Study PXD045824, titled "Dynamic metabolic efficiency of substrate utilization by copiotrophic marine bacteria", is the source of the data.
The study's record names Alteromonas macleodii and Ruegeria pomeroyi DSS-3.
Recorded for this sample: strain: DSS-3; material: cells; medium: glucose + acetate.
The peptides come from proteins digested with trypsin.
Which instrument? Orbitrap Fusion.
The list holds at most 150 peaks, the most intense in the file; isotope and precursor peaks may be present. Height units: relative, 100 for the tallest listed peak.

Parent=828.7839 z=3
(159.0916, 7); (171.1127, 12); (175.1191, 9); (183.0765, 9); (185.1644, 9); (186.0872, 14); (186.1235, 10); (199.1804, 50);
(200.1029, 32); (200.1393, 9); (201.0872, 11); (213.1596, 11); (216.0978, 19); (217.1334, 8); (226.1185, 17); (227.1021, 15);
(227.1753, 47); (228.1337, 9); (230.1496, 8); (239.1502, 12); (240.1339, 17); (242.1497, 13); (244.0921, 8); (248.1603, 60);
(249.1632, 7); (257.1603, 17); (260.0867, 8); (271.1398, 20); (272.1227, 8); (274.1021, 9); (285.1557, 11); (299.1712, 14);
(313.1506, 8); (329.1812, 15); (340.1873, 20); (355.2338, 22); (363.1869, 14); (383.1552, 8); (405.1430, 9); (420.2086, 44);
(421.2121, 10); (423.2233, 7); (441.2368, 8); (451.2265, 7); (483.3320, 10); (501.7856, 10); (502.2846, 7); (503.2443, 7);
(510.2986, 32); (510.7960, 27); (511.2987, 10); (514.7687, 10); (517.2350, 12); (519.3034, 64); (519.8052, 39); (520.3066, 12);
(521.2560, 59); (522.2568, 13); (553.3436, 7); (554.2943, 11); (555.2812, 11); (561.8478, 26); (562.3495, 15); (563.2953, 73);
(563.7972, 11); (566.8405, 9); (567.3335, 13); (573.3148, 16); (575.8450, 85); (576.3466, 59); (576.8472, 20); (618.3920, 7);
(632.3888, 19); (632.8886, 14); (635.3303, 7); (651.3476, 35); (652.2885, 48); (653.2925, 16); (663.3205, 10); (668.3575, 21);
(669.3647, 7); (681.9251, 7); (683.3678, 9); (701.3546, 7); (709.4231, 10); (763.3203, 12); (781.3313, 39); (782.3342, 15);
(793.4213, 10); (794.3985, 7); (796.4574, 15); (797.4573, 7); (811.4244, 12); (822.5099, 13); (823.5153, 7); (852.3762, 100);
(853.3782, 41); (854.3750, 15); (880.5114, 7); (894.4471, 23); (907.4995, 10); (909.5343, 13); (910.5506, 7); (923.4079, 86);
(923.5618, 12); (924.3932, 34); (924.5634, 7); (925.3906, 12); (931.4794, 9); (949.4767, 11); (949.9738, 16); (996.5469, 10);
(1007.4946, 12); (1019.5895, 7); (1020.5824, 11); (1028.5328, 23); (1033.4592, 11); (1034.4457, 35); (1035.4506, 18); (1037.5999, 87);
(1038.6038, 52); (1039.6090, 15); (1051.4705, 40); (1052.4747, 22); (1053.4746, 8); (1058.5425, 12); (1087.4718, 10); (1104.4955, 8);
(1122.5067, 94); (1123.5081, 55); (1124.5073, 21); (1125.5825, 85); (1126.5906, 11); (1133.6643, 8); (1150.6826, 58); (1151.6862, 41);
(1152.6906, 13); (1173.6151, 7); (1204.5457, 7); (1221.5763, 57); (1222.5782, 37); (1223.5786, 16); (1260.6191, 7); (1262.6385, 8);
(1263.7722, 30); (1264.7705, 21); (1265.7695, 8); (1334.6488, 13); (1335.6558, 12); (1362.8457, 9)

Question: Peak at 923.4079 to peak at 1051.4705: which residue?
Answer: The difference is 128.0626, which corresponds to glutamine (Q), residue mass 128.0586.

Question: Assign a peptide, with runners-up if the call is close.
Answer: LLQKPELTNLLVAQAAEMTGDTK, near certain

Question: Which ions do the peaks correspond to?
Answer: 248.1603 y(2) +TK; 363.1869 y(3) +D; 420.2086 y(4) +G; 521.2560 y(5) +T; 852.3762 y(8) +AEM; 923.4079 y(9) +A; 1051.4705 y(10) +Q; 1122.5067 y(11) +A; 1221.5763 y(12) +V; 227.1753 b(2) +LL; 355.2338 b(3) +Q; 483.3320 b(4) +K; 709.4231 b(6) +PE; 822.5099 b(7) +L; 923.5618 b(8) +T; 1037.5999 b(9) +N; 519.3034 b(9)(2+); 1150.6826 b(10) +L; 575.8450 b(10)(2+); 1263.7722 b(11) +L; 632.3888 b(11)(2+); 1362.8457 b(12) +V; 681.9251 b(12)(2+); 230.1496 y(2)-H2O; 503.2443 y(5)-H2O; 1033.4592 y(10)-H2O; 1034.4457 y(10)-NH3; 517.2350 y(10)-H2O(2+); 1104.4955 y(11)-H2O; 1204.5457 y(12)-NH3; 1019.5895 b(9)-H2O; 510.2986 b(9)-H2O(2+); 1133.6643 b(10)-NH3; 566.8405 b(10)-H2O(2+); 567.3335 b(10)-NH3(2+); 199.1804 a(2); 171.1127 VA internal; 183.0765 AE-H2O internal; 185.1644 LV-CO internal; 200.1029 AQ internal; 200.1393 NL-CO internal; 201.0872 AE internal; 213.1596 LV internal; 216.0978 TN internal; 227.1021 PE internal; 228.1337 NL internal; 242.1497 LQ internal; 257.1603 QK internal; 271.1398 AQA internal; 272.1227 AAE internal; 274.1021 TGD internal; 299.1712 VAQ internal; 329.1812 LTN internal; 340.1873 PEL internal; 405.1430 MTGD internal; 441.2368 PELT internal; 555.2812 PELTN internal; 668.3575 PELTNL internal; 249.1632 y(2) isotope; 421.2121 y(4) isotope; 510.7960 b(9)-H2O(2+) isotope; 511.2987 b(9)-H2O(2+) 2nd isotope; 519.8052 b(9)(2+) isotope; 520.3066 b(9)(2+) 2nd isotope; 522.2568 y(5) isotope; 576.3466 b(10)(2+) isotope; 576.8472 b(10)(2+) 2nd isotope; 632.8886 b(11)(2+) isotope; 669.3647 PELTNL internal isotope; 823.5153 b(7) isotope; 853.3782 y(8) isotope; 854.3750 y(8) 2nd isotope; 924.5634 b(8) isotope; 1035.4506 y(10)-NH3 isotope; 1038.6038 b(9) isotope; 1039.6090 b(9) 2nd isotope; 1052.4747 y(10) isotope; 1053.4746 y(10) 2nd isotope; 1123.5081 y(11) isotope; 1124.5073 y(11) 2nd isotope; 1151.6862 b(10) isotope; 1152.6906 b(10) 2nd isotope; 1222.5782 y(12) isotope; 1223.5786 y(12) 2nd isotope; 1264.7705 b(11) isotope; 1265.7695 b(11) 2nd isotope

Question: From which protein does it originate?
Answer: HemY domain protein (SPO3851, Q5LLS0, Ruegeria pomeroyi), residues 120 to 142.